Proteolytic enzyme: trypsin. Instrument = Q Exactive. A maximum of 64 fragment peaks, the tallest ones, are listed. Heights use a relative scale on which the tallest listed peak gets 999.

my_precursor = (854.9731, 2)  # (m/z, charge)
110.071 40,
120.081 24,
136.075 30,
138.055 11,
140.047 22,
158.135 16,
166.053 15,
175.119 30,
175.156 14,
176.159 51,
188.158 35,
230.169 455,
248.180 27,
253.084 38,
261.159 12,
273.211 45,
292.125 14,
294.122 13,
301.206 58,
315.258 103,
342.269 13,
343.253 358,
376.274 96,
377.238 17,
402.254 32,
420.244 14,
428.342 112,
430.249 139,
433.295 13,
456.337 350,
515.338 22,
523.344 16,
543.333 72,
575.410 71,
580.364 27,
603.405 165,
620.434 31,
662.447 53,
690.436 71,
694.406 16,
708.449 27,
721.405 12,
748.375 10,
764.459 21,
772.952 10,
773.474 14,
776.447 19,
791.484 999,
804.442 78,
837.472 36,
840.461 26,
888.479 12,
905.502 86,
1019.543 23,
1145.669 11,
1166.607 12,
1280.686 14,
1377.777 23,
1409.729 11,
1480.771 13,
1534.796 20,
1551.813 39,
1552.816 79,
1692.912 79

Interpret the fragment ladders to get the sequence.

The neutral mass calculated from the precursor m/z 854.9731 and charge 2+ is 1707.932 Da.

y ladder (C-terminus first), start = water + proton (19.018):
y1 376.274: +357.256 = K(+229.16)
y2 523.344: +147.070 = F
y3 580.364: +57.020 = G
y4 694.406: +114.042 = N
y6 905.502: +211.096 = a gap that may be N + P (this step gives no order)
y7 1019.543: +114.041 = N
y8 1166.607: +147.064 = F
From the last y ion up to MH+: 542.33 = residues not identified by this step

In the b series, reading runs from the N-terminus and begins at a proton (1.007):
b1 301.206: +300.199 = A with the terminal +229.16
b2 430.249: +129.043 = E
b3 543.333: +113.084 = L/I
b5 804.442: +261.109 = a gap that may be F + N (this step gives no order)

Result: (tmt)-AELFN{211.096}NGFK(tmt), incomplete where a mass is shown. L is written for L/I.

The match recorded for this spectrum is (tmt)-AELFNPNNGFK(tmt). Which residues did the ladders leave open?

Gap 211.096 -> PN (211.096)
Calculated mass 1707.935 Da; observed 1707.932 Da.

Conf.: 99%
Fragment ions: 120.081 -> imm F, 230.169 -> cleaved tag, 273.211 -> a1, 301.206 -> b1, 376.274 -> y1, 402.254 -> a2, 430.249 -> b2, 515.338 -> a3, 523.344 -> y2, 543.333 -> b3, 580.364 -> y3, 694.406 -> y4, 776.447 -> a5, 804.442 -> b5, 888.479 -> y6-NH3, 905.502 -> y6, 1019.543 -> y7, 1166.607 -> y8